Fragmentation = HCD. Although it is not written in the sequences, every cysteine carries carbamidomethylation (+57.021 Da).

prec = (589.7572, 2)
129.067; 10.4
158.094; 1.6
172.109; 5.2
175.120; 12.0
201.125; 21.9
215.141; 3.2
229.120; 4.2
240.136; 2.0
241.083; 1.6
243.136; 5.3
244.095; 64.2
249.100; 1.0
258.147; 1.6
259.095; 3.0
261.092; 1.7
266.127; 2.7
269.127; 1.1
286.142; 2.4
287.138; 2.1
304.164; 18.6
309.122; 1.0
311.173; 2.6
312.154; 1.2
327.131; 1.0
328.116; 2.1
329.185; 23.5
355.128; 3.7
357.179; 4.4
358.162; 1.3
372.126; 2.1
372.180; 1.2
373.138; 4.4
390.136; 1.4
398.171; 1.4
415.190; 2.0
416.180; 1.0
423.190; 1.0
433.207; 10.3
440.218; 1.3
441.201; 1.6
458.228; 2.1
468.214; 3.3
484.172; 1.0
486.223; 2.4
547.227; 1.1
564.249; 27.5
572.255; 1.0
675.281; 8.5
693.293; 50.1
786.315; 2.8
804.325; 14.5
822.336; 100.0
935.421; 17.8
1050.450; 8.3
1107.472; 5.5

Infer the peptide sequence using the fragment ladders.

The 2+ precursor at m/z 589.7572 corresponds to a neutral mass of 1177.500 Da.

We read the y series from the C-terminus, starting from water plus a proton (19.018):
y1 175.120: +156.102 = R
y2 304.164: +129.044 = E
y3 433.207: +129.043 = E
y4 564.249: +131.042 = M
y5 693.293: +129.044 = E
y6 822.336: +129.043 = E
y7 935.421: +113.085 = L/I
y8 1050.450: +115.029 = D
y9 1107.472: +57.022 = G
Gap between the last y ion and the whole peptide (MH+): 71.04 = A

b ions read from the N-terminal end; the starting point is a proton (1.007):
b(n) 129.067: +128.060 = a mass that would fit Q, or A + G
b(n) 244.095: +115.028 = D
b(n) 357.179: +113.084 = L/I
b(n) 486.223: +129.044 = E

So the match is AGDIEEMEER, and its mass works out to 1177.492 Da. Caveat: nothing in these steps tells L from I.

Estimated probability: 99%
Interpreted peaks: {"b2": 129.067, "y1-NH3": 158.094, "y1": 175.120, "int. DI-CO": 201.125, "int. IE-CO": 215.141, "int. DI": 229.120, "int. EE-H2O": 241.083, "int. IE": 243.136, "b3": 244.095, "int. EE": 259.095, "int. EM": 261.092, "int. GDI": 286.142, "y2-NH3": 287.138, "y2": 304.164, "a4": 329.185, "b4": 357.179, "int. DIE": 358.162, "int. EEM-H2O": 372.126, "int. IEE": 372.180, "int. EEM": 390.136, "y3-NH3": 416.180, "y3": 433.207, "a5": 458.228, "y7 2+": 468.214, "b5": 486.223, "y4-NH3": 547.227, "y4": 564.249, "y5-H2O": 675.281, "y5": 693.293, "y6-H2O": 804.325, "y6": 822.336, "y7": 935.421, "y8": 1050.450, "y9": 1107.472}